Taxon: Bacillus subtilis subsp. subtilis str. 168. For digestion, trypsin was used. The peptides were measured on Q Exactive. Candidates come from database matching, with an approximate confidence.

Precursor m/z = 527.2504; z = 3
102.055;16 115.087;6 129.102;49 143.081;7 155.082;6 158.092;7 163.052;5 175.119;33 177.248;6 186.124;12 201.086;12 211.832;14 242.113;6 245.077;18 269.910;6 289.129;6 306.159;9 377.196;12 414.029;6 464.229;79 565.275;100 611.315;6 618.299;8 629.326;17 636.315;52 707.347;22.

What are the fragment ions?
102.06: imm E, 115.09: int. AA-28, 143.08: int. AA, 158.09: y1-17, 175.12: y1, 186.12: b2, 201.09: int. EA, 245.08: int. DE, 289.13: y2-17, 306.16: y2, 377.20: y3, 464.23: y4, 565.28: y5, 611.32: b6-18, 618.30: y6-18, 629.33: b6, 636.32: y6, 707.35: y7

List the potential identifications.
GKKDEADEAATSAMR (prob. 0.98)

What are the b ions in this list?
b2 and b6.

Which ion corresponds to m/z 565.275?
The peak at m/z 565.275 is the ion y5, which here means the last 5 residues (TSAMR), charge 1+.